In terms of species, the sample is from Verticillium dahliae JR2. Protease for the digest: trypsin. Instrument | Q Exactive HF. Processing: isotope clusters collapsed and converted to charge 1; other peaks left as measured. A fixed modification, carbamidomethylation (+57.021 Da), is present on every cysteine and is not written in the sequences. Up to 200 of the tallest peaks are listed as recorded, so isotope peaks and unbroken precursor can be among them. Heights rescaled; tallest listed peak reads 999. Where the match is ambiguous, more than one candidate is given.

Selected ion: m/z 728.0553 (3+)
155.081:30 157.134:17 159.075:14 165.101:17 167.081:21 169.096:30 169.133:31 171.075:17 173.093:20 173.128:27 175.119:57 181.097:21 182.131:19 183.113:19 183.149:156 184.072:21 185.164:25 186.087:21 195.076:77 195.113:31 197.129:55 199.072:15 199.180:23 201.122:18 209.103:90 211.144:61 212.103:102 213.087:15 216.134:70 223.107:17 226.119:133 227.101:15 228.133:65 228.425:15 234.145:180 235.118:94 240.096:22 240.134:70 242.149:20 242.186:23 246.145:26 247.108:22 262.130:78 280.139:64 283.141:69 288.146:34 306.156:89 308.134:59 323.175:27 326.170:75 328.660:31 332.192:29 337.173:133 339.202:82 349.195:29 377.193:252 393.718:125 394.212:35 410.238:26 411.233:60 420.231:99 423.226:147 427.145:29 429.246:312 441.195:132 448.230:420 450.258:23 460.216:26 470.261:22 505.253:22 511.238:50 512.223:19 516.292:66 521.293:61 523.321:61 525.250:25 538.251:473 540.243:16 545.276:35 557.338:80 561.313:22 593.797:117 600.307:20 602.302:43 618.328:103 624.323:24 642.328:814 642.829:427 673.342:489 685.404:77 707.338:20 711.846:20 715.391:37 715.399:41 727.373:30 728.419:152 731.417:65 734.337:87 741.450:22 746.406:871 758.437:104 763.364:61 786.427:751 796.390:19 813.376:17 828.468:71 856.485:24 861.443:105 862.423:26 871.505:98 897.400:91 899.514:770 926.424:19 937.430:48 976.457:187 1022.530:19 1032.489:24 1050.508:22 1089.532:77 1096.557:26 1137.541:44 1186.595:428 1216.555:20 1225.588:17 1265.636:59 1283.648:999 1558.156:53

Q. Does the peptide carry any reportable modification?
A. No, none to report.

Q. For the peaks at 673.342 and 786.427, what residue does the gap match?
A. For a gap of 113.085, the match is leucine or isoleucine (L/I), with residue mass 113.084.

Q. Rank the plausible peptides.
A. APHAAPQLLPPLDDPQSSLSK
Match confidence: 99%
Alternative assignments: none close

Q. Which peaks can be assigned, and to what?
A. y12 = 1283.65; y7 = 746.41; y12^2+ = 642.33; b9 = 899.51; b8 = 786.43; b7 = 673.34; internal-PPLDD = 538.25; y11 = 1186.60; y12^2+ iso1 = 642.83; b5 = 448.23; b4 = 377.19; y9 = 976.46; y2 = 234.15; internal-LP-28 = 183.15; internal-PPLD = 423.23; b7^2+ = 337.17; internal-PQ = 226.12; internal-PLDD = 441.20; b8^2+ = 393.72; y11^2+ = 593.80; internal-PH = 235.12; internal-HA = 209.10; b3 = 306.16; internal-PQL = 339.20; y10 = 1089.53; internal-PLD = 326.17; y2-18 = 216.13; internal-AAP = 240.13; internal-HAA = 280.14; internal-LP = 211.14; y5 = 521.29; y12-18 = 1265.64; internal-PHAAPQ = 602.30; b6 = 545.28; b3-18 = 288.15; b7-17^2+ = 328.66; internal-PP = 195.11; b2 = 169.10; a4 = 349.20; internal-SL-28 = 173.13; internal-APQL = 410.24; b9^2+ = 450.26; internal-QL = 242.15; internal-SL-18 = 183.11; internal-SL = 201.12; internal-DP = 213.09

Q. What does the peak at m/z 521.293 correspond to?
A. The peak at m/z 521.293 belongs to y5, i.e. the last 5 residues (SSLSK), charge 1+.

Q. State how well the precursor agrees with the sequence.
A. Referenced to the computed m/z of 728.0549, the error is +0.5 ppm.

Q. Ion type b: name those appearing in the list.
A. b2, b3, b4, b5, b6, b7, b8 and b9.

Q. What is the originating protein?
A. NAD(+) diphosphatase (BJF96_g1773, A0AA45AQK3), residues 2 to 22 (not unique: other genes encoding it, 1).